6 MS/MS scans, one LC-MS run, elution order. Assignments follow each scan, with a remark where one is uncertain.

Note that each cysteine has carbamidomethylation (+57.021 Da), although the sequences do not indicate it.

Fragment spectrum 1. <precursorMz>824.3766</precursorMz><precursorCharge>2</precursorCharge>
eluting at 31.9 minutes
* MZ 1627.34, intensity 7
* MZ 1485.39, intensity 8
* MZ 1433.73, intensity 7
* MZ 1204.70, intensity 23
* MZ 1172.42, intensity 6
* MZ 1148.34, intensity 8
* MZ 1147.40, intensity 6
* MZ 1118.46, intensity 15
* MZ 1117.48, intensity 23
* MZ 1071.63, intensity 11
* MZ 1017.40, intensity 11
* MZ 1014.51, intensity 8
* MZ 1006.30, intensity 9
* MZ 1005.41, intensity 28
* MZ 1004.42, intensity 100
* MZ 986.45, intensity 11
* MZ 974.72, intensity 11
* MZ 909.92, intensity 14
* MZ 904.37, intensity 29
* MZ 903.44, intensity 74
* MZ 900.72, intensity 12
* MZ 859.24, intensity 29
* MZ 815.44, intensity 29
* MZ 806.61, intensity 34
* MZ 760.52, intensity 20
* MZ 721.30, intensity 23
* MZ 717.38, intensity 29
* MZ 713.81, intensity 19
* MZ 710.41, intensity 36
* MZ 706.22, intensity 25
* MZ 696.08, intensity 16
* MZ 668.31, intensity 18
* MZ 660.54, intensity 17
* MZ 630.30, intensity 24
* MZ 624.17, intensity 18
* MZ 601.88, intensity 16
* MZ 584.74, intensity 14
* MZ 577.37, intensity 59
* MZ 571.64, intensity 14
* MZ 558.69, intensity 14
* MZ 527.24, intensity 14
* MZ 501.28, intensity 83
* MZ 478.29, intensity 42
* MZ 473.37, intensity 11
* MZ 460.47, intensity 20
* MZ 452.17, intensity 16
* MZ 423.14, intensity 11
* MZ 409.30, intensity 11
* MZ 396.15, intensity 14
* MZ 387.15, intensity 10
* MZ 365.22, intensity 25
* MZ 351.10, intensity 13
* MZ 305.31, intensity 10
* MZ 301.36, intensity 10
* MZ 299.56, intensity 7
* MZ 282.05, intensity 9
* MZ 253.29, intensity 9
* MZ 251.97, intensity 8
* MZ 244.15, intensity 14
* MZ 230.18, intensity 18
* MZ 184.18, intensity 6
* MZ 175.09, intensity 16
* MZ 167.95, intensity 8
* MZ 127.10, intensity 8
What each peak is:
175.09,y1 +R
501.28,y4 +PQT
630.30,y5 +E
717.38,y6 +S
903.44,y8 +GE
452.17,y8++
1004.42,y9 +T
1117.48,y10 +L
1204.70,y11 +S
660.54,y12++ +S[Formyl]
1433.73,y13 +N
1147.40,b11
387.15,y3-NH3
986.45,y9-H2O
815.44,p-H2O++
904.37,y8 isotope
1005.41,y9 isotope
1118.46,y10 isotope
Proposed peptide: VDNS[Formyl]SLTGESEPQTR
Est. probability: 75%
Other contenders: [Formyl]-VDNSSLTGESEPQTR, 5%; VDNSS[Formyl]LTGESEPQTR, 5%

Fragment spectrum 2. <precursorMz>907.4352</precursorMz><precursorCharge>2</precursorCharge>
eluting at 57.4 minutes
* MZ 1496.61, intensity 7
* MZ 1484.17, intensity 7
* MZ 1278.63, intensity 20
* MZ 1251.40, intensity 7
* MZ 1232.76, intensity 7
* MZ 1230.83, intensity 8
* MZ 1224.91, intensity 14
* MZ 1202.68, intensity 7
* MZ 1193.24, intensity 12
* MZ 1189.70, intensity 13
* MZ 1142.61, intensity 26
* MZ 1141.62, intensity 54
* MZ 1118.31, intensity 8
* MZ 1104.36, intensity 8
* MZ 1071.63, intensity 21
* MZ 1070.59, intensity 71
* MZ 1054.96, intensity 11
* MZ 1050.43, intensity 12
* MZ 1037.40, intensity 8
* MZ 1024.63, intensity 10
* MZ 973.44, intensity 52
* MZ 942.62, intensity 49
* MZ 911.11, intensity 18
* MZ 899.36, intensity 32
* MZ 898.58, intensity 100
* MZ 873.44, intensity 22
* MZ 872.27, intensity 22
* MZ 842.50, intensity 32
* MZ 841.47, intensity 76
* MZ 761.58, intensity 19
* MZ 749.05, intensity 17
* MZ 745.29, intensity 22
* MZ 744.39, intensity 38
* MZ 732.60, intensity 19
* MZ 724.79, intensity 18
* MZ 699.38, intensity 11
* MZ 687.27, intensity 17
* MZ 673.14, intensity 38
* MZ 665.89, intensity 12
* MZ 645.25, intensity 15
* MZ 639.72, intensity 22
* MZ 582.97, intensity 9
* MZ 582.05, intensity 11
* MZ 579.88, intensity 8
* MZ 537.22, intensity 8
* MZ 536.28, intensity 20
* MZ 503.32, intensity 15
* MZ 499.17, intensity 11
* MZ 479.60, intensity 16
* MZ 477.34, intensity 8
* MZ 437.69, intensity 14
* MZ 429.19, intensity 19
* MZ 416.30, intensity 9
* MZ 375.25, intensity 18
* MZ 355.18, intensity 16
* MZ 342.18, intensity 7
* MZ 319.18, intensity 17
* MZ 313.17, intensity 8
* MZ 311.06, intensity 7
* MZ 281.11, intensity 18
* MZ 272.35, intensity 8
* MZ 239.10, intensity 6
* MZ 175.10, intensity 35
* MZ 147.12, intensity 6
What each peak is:
175.10,y1 +R
375.25,y3 +SI
503.32,y4 +Q
841.47,y7 +PQI
942.62,y8 +T
1070.59,y9 +Q
1141.62,y10 +A
1278.63,y11 +H
319.18,b2 +[Delta:H(2)C(2)]-EY
536.28,b4 +GC
673.14,b5 +H
872.27,b7 +AQ
973.44,b8 +T
645.25,a5
744.39,y6 or b6
898.58,p-H2O++
537.22,b4 isotope
842.50,y7 isotope
1071.63,y9 isotope
1142.61,y10 isotope
Proposed peptide: [Delta:H(2)C(2)]-EYGCHAQTPQIQSIR
Est. probability: 65%
Other contenders: none

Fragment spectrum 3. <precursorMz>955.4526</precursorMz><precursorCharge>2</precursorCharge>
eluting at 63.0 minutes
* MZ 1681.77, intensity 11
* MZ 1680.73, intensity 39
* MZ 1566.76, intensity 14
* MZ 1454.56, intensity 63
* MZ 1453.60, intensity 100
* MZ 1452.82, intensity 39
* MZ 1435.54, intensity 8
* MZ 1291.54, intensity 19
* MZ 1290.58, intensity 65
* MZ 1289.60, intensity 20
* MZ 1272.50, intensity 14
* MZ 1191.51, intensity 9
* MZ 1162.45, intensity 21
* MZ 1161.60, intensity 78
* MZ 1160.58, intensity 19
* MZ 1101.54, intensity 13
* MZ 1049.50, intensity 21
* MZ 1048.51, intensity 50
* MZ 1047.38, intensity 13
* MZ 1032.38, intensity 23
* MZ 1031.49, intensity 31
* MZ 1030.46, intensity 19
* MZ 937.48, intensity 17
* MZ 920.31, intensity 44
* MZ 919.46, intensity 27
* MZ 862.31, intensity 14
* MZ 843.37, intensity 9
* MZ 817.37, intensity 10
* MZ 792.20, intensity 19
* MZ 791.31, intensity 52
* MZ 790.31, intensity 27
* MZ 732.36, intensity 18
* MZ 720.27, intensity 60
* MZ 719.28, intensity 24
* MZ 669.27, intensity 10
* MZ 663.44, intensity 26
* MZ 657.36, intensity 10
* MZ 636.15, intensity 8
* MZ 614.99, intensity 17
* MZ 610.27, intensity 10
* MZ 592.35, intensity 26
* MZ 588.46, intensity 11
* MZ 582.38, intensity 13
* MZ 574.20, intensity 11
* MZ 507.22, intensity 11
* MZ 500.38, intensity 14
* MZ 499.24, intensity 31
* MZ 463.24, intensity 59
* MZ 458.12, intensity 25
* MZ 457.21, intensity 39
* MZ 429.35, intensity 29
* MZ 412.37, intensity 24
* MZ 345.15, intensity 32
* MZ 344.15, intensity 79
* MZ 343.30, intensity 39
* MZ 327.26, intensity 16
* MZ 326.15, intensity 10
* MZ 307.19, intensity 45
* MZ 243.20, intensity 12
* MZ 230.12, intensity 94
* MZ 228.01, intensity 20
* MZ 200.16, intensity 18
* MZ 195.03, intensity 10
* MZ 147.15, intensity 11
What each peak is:
147.15,y1 +K
307.19,y2 +C
463.24,y4 +GV
663.44,y6 +AQ[Deamidated]
720.27,y7 +G
791.31,y8 +A
920.31,y9 +E
1048.51,y10 +Q
1161.60,y11 +L
1290.58,y12 +E
1453.60,y13 +Y
1566.76,y14 +I
1680.73,y15 +N
230.12,b2 +TQ
344.15,b3 +N
457.21,b4 +I
862.31,b7 +YEL
574.20,y5-H2O
1030.46,y10-H2O
1031.49,y10-NH3
1272.50,y12-H2O
326.15,b3-H2O
327.26,b3-NH3
732.36,b6-NH3
1101.54,b9-H2O
592.35,y5 or a5
792.20,y8 isotope
1032.38,y10-NH3 isotope
1049.50,y10 isotope
1162.45,y11 isotope
1291.54,y12 isotope
1454.56,y13 isotope
1681.77,y15 isotope
Proposed peptide: TQNIYELQEAGAQ[Deamidated]GVCK
Est. probability: 99%
Other contenders: none
Mods: deamidation on Q13; Matched intensity: 68%

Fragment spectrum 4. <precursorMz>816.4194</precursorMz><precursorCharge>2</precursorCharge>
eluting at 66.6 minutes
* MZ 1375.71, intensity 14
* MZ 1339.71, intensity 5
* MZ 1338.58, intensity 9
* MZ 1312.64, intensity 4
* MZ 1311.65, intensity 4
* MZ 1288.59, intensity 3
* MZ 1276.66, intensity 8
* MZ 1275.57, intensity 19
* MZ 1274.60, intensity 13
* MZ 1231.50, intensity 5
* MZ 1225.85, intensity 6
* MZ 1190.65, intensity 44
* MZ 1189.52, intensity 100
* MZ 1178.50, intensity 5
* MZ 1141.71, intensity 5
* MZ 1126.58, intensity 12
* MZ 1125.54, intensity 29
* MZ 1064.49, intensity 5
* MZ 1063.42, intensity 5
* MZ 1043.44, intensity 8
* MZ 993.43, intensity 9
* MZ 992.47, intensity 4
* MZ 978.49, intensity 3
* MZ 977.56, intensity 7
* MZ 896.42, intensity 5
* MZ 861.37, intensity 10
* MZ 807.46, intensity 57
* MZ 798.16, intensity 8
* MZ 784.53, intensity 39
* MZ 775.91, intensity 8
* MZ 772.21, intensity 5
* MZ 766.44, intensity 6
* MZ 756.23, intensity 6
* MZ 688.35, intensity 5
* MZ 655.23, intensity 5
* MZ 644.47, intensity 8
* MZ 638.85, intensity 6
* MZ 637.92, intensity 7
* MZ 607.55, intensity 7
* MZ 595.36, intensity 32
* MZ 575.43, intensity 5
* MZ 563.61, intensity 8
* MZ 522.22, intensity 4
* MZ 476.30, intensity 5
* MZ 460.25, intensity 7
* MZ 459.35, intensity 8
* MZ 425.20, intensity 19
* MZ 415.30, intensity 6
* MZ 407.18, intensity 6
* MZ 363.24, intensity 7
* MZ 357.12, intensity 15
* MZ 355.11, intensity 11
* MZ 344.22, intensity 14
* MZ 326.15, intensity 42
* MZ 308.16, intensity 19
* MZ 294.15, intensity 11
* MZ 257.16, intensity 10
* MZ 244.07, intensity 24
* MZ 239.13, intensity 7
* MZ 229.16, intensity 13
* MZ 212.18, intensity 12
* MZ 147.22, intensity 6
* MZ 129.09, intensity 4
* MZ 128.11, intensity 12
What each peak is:
147.22,y1 +K
294.15,y2 +M[Oxidation]
407.18,y3 +L
977.56,y8
1189.52,y10 +PD
595.36,y10++
1288.59,y11 +V
1375.71,y12 +S
688.35,y12++
257.16,b2 +[Acetyl]-LT
344.22,b3 +S
655.23,b6 +VPD
784.53,b7 +E
1126.58,b10 +GRE
1338.58,b12 +VL
239.13,b2-H2O
326.15,b3-H2O
425.20,b4-H2O
522.22,b5-H2O
766.44,b7-H2O
128.11,a1
229.16,a2
415.30,a4
807.46,p-H2O++
978.49,y8 isotope
1190.65,y10 isotope
1339.71,b12 isotope
Proposed peptide: [Acetyl]-LTSVPDEGREVLM[Oxidation]K
Est. probability: 85%
Other contenders: none
Mods: acetylation on the N-terminus and oxidation on M13; Matched intensity: 60%

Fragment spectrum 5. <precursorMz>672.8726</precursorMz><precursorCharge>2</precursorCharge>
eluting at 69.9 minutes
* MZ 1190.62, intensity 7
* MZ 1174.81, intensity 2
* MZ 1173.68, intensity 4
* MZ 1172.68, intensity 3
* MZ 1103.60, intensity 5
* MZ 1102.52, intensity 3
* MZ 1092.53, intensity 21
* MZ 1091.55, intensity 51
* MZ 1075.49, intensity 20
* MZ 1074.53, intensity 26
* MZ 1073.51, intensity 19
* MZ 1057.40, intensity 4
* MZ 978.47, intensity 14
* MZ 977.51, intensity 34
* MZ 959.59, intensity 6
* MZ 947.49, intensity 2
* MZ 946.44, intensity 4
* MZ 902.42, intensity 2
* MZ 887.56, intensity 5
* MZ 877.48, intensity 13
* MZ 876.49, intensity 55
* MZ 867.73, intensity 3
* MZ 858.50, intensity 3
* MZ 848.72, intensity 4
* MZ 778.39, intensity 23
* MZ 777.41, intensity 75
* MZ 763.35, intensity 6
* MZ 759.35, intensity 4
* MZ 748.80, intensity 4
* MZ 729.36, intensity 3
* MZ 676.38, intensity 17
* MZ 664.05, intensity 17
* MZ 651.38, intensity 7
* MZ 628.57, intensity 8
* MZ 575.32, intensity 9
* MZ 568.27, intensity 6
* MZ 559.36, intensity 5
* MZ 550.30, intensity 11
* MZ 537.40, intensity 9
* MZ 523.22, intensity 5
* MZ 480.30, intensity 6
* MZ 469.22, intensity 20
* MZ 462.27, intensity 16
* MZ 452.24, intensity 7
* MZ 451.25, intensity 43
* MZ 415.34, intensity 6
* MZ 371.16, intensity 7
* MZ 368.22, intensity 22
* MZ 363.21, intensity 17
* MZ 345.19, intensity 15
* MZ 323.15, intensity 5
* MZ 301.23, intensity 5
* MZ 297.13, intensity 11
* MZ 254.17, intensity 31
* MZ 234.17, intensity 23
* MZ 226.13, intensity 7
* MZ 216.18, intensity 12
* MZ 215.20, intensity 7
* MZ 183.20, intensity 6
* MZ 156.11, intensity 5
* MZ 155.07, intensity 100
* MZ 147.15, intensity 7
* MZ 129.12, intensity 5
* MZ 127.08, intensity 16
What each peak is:
147.15,y1 +K
234.17,y2 +S
363.21,y3 +E
462.27,y4 +V
575.32,y5 +L
676.38,y6 +T
777.41,y7 +T
876.49,y8 +V
977.51,y9 +T
1091.55,y10 +N
1190.62,y11 +V
155.07,b2 +[Delta:H(2)C(2)]-AG
254.17,b3 +V
368.22,b4 +N
469.22,b5 +T
568.27,b6 +V
129.12,y1-H2O
216.18,y2-H2O
345.19,y3-H2O
759.35,y7-H2O
858.50,y8-H2O
959.59,y9-H2O
480.30,y9-H2O++
1073.51,y10-H2O
1074.53,y10-NH3
537.40,y10-H2O++
1172.68,y11-H2O
1173.68,y11-NH3
451.25,b5-H2O
550.30,b6-H2O
651.38,b7-H2O
127.08,a2
226.13,a3
664.05,p-H2O++
778.39,y7 isotope
877.48,y8 isotope
978.47,y9 isotope
1075.49,y10-NH3 isotope
1092.53,y10 isotope
1174.81,y11-NH3 isotope
Proposed peptide: [Delta:H(2)C(2)]-AGVNTVTTLVESK
Est. probability: 85%
Other contenders: none
Mods: an acetaldehyde adduct on the N-terminus; Matched intensity: 87%

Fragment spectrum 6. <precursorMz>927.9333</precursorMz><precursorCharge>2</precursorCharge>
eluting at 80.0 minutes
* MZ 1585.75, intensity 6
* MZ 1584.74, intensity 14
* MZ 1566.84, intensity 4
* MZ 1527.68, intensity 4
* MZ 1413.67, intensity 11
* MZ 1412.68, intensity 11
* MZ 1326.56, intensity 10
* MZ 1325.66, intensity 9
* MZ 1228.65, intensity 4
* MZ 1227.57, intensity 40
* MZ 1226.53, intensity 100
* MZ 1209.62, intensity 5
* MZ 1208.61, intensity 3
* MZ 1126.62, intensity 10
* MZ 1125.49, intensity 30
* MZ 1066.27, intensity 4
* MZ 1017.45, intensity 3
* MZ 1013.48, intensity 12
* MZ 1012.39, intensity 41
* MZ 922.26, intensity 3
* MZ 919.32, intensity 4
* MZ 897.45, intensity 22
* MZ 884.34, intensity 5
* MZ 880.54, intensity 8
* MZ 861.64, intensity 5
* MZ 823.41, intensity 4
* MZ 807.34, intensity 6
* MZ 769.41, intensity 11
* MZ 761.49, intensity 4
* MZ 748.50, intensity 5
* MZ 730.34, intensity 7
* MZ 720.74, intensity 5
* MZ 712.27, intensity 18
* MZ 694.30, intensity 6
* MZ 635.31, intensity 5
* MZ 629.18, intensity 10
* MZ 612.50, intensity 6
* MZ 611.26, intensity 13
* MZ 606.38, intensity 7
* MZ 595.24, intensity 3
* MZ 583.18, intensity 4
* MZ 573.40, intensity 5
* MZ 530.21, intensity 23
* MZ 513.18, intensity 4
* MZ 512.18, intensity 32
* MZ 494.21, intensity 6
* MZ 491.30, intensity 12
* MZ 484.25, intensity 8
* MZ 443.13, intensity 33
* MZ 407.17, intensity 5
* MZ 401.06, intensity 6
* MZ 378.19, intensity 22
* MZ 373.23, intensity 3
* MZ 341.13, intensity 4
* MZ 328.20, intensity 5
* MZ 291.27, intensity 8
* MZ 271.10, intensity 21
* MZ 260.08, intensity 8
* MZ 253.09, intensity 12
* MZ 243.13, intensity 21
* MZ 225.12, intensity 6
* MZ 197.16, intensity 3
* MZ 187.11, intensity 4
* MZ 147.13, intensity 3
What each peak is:
147.13,y1 +K
291.27,y3 +GS
378.19,y4 +S
491.30,y5 +I
606.38,y6 +D
769.41,y7 +Y
897.45,y8 +Q
1012.39,y9 +D
1125.49,y10 +L
1226.53,y11 +T
1325.66,y12 +V
1412.68,y13 +S
443.13,b4
530.21,b5 +S
629.18,b6 +V
730.34,b7 +T
880.54,y8-NH3
1208.61,y11-H2O
1209.62,y11-NH3
512.18,b5-H2O
611.26,b6-H2O
712.27,b7-H2O
1013.48,y9 isotope
1126.62,y10 isotope
1227.57,y11 isotope
1413.67,y13 isotope
Proposed peptide: [Formyl]-VEGESVTLDQYDISGSK
Est. probability: 80%
Other contenders: none

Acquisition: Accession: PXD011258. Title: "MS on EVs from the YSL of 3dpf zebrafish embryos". The sample was obtained from Danio rerio. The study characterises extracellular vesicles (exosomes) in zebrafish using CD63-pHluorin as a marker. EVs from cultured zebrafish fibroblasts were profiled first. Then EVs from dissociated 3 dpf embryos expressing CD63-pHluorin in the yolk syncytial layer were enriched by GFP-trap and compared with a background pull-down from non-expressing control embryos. Cleavage enzyme: trypsin. The spectra come from LTQ Orbitrap, and fragmentation was by HCD. Fragment m/z values are accurate only to about 0.5.